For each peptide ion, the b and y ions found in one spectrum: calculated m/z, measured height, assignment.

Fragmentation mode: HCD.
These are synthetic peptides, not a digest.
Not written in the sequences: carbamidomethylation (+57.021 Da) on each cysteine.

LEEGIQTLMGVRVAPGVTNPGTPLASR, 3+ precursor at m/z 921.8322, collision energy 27
175.119 14 <y1>; 243.134 69 <b2>; 272.166 6 <y5++>; 372.177 14 <b3>; 399.727 18 <y8++>
429.198 34 <b4>; 456.749 5 <y9++>; 542.282 21 <b5>; 543.325 20 <y5>; 633.844 40 <y13++>
644.373 7 <y6>; 664.356 7 <b12++>; 669.362 8 <y14++>; 670.341 12 <b6>; 701.394 11 <y7>
749.408 8 <b14++>; 771.388 7 <b7>; 796.947 10 <y16++>; 798.447 78 <y8>; 846.481 8 <y17++>
874.992 38 <y18++>; 875.980 36 <b17++>; 884.472 14 <b8>; 912.490 16 <y9>; 940.512 40 <y19++>
997.054 22 <y20++>; 1013.537 19 <y10>; 1047.578 44 <y21++>; 1111.607 45 <y22++>; 1112.606 100 <y11>
1196.660 21 <y24++>; 1261.181 11 <y25++>; 1266.680 31 <y13>; 1497.809 12 <b14>

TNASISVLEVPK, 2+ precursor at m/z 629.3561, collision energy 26
147.113 11 <y1>; 216.098 79 <b2>; 244.166 65 <y2>; 287.135 40 <b3>; 343.234 14 <y3>
374.167 19 <b4>; 442.776 1 <y8++>; 472.277 12 <y4>; 487.251 5 <b5>; 521.811 1 <y10++>
574.283 5 <b6>; 578.832 2 <y11++>; 585.361 45 <y5>; 673.352 4 <b7>; 684.429 35 <y6>
771.461 100 <y7>; 786.436 2 <b8>; 884.545 38 <y8>; 915.478 3 <b9>; 971.577 56 <y9>
1014.547 7 <b10>; 1042.614 61 <y10>; 1156.657 1 <y11>

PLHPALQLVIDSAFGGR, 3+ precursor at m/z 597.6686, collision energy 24
175.119 1 <y1>; 211.144 1 <b2>; 232.140 2 <y2>; 289.162 15 <y3>; 297.653 2 <y6++>
348.203 4 <b3>; 355.167 1 <y7++>; 379.221 33 <b7++>; 411.709 15 <y8++>; 435.763 91 <b8++>
436.230 23 <y4>; 461.243 5 <y9++>; 485.298 74 <b9++>; 507.267 22 <y5>; 516.293 2 <b5>
517.785 2 <y10++>; 541.840 15 <b10++>; 594.299 39 <y6>; 599.353 19 <b11++>; 629.377 7 <b6>
642.869 11 <b12++>; 678.388 6 <b13++>; 709.326 90 <y7>; 722.401 3 <y14++>; 751.922 2 <b14++>
757.436 28 <b7>; 822.410 100 <y8>; 870.520 54 <b8>; 921.479 18 <y9>; 969.588 42 <b9>
1034.563 6 <y10>; 1082.672 2 <b10>; 1197.699 1 <b11>

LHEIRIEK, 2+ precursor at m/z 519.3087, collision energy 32
147.113 6 <y1>; 251.150 44 <b2>; 276.155 1 <y2>; 325.193 2 <b5++>; 380.193 10 <b3>
381.735 1 <b6++>; 389.239 1 <y3>; 394.237 1 <y6++>; 446.256 6 <b7++>; 462.767 100 <y7++>
493.277 1 <b4>; 545.341 4 <y4>; 649.378 2 <b5>; 658.425 18 <y5>; 762.462 1 <b6>
787.467 64 <y6>; 891.505 4 <b7>; 924.526 4 <y7>

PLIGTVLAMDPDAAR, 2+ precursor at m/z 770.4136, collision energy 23
175.119 3 <y1>; 211.144 45 <b2>; 317.193 11 <y3>; 324.228 28 <b3>; 381.250 16 <b4>
482.297 19 <b5>; 529.273 78 <y5>; 581.366 45 <b6>; 644.300 33 <y6>; 665.345 23 <y13++>
694.450 39 <b7>; 721.887 2 <y14++>; 765.487 29 <b8>; 775.340 61 <y7>; 846.377 87 <y8>
896.527 13 <b9>; 959.461 100 <y9>; 1011.554 31 <b10>; 1058.530 31 <y10>; 1159.578 15 <y11>
1216.599 44 <y12>; 1223.634 3 <b12>; 1329.683 23 <y13>